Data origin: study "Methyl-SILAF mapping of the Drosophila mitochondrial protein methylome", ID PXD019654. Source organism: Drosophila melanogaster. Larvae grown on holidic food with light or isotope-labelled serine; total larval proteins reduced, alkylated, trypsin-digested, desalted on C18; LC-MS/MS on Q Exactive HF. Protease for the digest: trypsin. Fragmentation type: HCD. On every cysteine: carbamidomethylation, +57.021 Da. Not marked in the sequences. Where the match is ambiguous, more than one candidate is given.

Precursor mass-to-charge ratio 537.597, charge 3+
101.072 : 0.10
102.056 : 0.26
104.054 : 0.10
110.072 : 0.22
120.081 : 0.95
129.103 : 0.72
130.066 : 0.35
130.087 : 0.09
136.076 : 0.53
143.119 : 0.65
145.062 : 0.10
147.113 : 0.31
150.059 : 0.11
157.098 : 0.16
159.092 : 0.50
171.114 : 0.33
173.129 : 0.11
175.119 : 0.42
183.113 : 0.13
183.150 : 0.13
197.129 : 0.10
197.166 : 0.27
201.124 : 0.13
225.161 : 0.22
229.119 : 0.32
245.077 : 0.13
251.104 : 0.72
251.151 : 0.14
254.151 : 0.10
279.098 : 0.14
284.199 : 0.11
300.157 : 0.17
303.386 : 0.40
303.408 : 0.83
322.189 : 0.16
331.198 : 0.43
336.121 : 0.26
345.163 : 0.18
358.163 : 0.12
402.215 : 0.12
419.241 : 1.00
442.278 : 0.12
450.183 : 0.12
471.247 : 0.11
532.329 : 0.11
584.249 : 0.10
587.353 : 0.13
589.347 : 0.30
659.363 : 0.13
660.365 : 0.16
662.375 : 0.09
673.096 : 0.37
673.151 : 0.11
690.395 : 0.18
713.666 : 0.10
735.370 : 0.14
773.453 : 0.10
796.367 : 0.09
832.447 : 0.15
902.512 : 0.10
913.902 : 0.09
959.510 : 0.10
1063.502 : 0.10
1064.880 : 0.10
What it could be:
- DYGVLDEETGIPFR | 0.99
Molecular formula: C72H107N17O25
Calculated mass: 1609.7624 Da
Explained intensity: 35%
Backbone bonds with an ion: 9 of 13
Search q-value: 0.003
Order not fixed by the main ion series: D1-Y2, V4-L5, D6-E8
Peak assignments:
101.072 : 0.10 [none]
102.056 : 0.26 [imm. E]
104.054 : 0.10 [none]
110.072 : 0.22 [none]
120.081 : 0.95 [imm. F]
129.103 : 0.72 [none]
130.066 : 0.35 [none]
130.087 : 0.09 [none]
136.076 : 0.53 [imm. Y]
143.119 : 0.65 [none]
145.062 : 0.10 [none]
147.113 : 0.31 [none]
150.059 : 0.11 [none]
157.098 : 0.16 [none]
159.092 : 0.50 [none]
171.114 : 0.33 [none]
173.129 : 0.11 [none]
175.119 : 0.42 [y1]
183.113 : 0.13 [none]
183.150 : 0.13 [none]
197.129 : 0.10 [none]
197.166 : 0.27 [none]
201.124 : 0.13 [none]
225.161 : 0.22 [none]
229.119 : 0.32 [none]
245.077 : 0.13 [none]
251.104 : 0.72 [a2]
251.151 : 0.14 [none]
254.151 : 0.10 [none]
279.098 : 0.14 [b2]
284.199 : 0.11 [none]
300.157 : 0.17 [none]
303.386 : 0.40 [none]
303.408 : 0.83 [none]
322.189 : 0.16 [y2]
331.198 : 0.43 [none]
336.121 : 0.26 [b3]
345.163 : 0.18 [none]
358.163 : 0.12 [internal LDE]
402.215 : 0.12 [y3-NH3]
419.241 : 1.00 [y3]
442.278 : 0.12 [none]
450.183 : 0.12 [none]
471.247 : 0.11 [none]
532.329 : 0.11 [y4]
584.249 : 0.10 [none]
587.353 : 0.13 [none]
589.347 : 0.30 [y5]
659.363 : 0.13 [none]
660.365 : 0.16 [none]
662.375 : 0.09 [none]
673.096 : 0.37 [none]
673.151 : 0.11 [none]
690.395 : 0.18 [y6]
713.666 : 0.10 [none]
735.370 : 0.14 [none]
773.453 : 0.10 [none]
796.367 : 0.09 [none]
832.447 : 0.15 [none]
902.512 : 0.10 [none]
913.902 : 0.09 [none]
959.510 : 0.10 [none]
1063.502 : 0.10 [y9]
1064.880 : 0.10 [none]